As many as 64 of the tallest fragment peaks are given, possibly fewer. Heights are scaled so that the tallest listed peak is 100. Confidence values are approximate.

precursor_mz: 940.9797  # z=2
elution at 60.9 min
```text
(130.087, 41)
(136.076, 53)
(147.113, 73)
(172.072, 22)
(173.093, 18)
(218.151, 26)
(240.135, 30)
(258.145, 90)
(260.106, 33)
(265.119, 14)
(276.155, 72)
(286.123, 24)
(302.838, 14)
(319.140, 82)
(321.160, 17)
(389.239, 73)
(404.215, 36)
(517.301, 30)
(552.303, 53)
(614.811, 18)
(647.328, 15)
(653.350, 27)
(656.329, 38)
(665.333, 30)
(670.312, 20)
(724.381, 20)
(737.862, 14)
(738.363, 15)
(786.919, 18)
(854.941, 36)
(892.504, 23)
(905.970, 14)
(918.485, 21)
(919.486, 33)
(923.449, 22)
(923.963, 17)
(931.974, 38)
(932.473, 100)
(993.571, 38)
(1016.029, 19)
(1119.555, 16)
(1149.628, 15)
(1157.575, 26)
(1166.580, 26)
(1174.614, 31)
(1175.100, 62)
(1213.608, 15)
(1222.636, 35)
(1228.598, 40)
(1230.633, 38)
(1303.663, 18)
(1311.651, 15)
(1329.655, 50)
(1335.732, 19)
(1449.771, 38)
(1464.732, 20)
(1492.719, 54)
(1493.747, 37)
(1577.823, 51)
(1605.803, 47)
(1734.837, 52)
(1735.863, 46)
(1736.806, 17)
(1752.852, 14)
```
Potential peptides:
1. ATMQNLNDRLATYLEK (almost certain)
Chemical formula: C80H133N23O27S
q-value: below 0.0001
From protein: Keratin, type I cytoskeletal 23 (Krt23, Q99PS0)
Protein positions: 74-89
Protein's organism: Mus musculus
Precursor neutral mass: 1879.945 Da
Order not fixed by the main ion series: A1-T2, N7-D8, R9-L10
Peak identities: 932.473: parent-NH3 2+, 258.145: y2-H2O, 389.239: y3, 147.113: y1, 276.155: y2, 1492.719: b13, 552.303: y4, 136.076: imm. Y, 1734.837: b15, 1577.823: y13, 1329.655: b12, 1605.803: b14, 130.087: y1-NH3, 1228.598: b11, 931.974: parent-H2O 2+, 1449.771: y12, 656.329: b12-H2O 2+, 993.571: y8, 854.941: y14 2+, 1222.636: y10, 260.106: int(MQ), 665.333: b12 2+, 653.350: y5, 1157.575: b10, 286.123: b3-H2O, 1464.732: a13, 724.381: y6, 1335.732: y11, 173.093: b2, 614.811: b11 2+, 738.363: b13-H2O 2+ 13C, 1311.651: b12-H2O, 265.119: int(TY), 737.862: b13-H2O 2+

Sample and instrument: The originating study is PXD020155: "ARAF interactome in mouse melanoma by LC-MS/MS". The sample material stems from Mus musculus. Experimental condition: strain: NRAS-mutated mouse melanoma cells; material: cultured melanoma cells; medium: HAM F-12 with 10% fetal bovine serum; extract: anti-ARAF immunoprecipitation, on-bead tryptic digest. Digestion: trypsin. Instrument used: Q Exactive HF-X. Fragmentation used: HCD.